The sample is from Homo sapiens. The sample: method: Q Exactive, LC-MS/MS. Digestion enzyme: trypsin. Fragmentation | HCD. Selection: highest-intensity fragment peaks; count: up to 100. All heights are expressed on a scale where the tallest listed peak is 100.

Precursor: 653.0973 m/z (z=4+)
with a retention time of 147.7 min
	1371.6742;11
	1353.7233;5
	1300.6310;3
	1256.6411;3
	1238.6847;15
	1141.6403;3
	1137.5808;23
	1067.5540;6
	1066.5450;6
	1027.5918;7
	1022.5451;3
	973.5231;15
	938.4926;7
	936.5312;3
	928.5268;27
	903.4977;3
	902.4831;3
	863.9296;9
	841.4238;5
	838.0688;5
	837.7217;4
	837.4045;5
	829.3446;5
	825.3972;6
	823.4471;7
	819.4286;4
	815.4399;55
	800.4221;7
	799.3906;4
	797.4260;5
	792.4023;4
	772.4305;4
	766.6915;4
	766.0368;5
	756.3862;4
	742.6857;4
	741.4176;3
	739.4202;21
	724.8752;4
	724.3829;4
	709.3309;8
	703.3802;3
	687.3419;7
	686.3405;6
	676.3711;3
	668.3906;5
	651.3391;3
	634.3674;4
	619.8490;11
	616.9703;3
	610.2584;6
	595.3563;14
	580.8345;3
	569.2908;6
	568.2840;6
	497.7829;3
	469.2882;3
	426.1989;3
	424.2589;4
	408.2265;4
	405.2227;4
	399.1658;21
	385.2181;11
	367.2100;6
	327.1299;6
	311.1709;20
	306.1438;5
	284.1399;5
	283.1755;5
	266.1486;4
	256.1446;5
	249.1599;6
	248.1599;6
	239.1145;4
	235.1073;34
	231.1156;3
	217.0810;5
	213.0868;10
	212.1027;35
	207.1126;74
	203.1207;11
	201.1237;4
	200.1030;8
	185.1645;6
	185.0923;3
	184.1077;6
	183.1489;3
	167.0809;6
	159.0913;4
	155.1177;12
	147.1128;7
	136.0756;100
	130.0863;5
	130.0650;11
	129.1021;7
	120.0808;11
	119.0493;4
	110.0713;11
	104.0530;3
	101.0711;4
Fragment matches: y1 +K (147.1128), y2 +T (248.1599), y3 +H (385.2181), y5 +PL (595.3563), y7 +YG (815.4399), y7²⁺ (408.2265), y8 +L (928.5268), y9 +V (1027.5918), y10 +N (1141.6403), y11 +P (1238.6847), y11²⁺ (619.8490), y12 +D (1353.7233), b2 +AY (235.1073), b3 +A (306.1438), b6 +QIR (703.3802), b9 +VGN (973.5231), b11 +PW (1256.6411), b12 +D (1371.6742), b12²⁺ (686.3405), b15²⁺ +PNV (841.4238), y1-H2O (129.1021), y1-NH3 (130.0863), y3-H2O (367.2100), y3-H2O²⁺ (184.1077), y6-H2O (634.3674), y7-H2O (797.4260), a2 (207.1126), int(DP-CO) (185.0923), int(AQ) (200.1030), int(NP) (212.1027), int(DP) (213.0868), int(HT) (239.1145), int(PW-CO) (256.1446), int(PW) (284.1399), int(PNV) (311.1709), int(DPN) (327.1299), int(PWD) (399.1658), int(GPLH) (405.2227), int(DPNV) (426.1989), int(AQIR) (469.2882), int(PWDPN) (610.2584), int(PWDPNV) (709.3309), immonium Q (101.0711), immonium H (110.0713), immonium Y (136.0756), immonium W (159.0913)
Match: AYAQIRVGNPWDPNVLYGPLHTK [99%]
Chemical formula: C121H181N33O32
Monoisotopic mass: 2608.3550 Da
Precursor error: +1.9 ppm
Bonds covered: 14 of 22
Order not shown by the fragments: A1-Y2, Q4-R6, V7-N9, P10-W11, Y17-G18, P19-L20